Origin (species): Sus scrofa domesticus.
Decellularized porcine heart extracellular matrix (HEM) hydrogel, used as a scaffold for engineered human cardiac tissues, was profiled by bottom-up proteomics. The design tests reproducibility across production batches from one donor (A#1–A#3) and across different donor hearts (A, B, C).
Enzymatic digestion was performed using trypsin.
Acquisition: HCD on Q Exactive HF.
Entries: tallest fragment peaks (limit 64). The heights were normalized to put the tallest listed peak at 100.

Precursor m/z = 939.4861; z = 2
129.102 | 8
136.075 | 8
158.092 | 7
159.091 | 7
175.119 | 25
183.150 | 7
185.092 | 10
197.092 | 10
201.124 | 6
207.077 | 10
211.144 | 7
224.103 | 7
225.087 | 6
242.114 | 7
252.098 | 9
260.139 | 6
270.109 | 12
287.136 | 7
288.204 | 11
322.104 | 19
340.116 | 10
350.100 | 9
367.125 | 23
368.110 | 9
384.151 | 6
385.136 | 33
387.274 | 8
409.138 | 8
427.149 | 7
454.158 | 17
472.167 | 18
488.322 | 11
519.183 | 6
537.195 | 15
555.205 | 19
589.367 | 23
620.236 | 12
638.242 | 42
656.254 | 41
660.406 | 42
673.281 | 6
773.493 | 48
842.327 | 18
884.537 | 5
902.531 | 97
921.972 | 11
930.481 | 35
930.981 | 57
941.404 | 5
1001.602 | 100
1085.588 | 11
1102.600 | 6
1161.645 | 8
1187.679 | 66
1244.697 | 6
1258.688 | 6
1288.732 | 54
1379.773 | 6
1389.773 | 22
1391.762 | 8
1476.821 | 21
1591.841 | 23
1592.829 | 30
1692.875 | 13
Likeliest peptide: (cam)-QTDSTTWVELATTVIR (70%) or something unlisted (30%)
Neutral mass: 1876.958 Da
Peak assignments: y9 (1001.602) | y8 (902.531) | y10 (1187.679) | precursor-NH3^2 (930.981) | y11 (1288.732) | y7 (773.493) | y6 (660.406) | precursor-H2O^2 (930.481) | b3-NH3 (385.136) | y1 (175.119) | y14 (1591.841) | y5 (589.367) | y12 (1389.773) | y13 (1476.821) | b4-NH3 (472.167) | y15 (1692.875) | b2-NH3 (270.109) | y4 (488.322) | y2 (288.204) | y3 (387.274) | Imm-W (159.091) | a1 (158.092) | b2 (287.136) | b6-H2O (673.281) | b3-H2O (384.151) | internal-TV (201.124)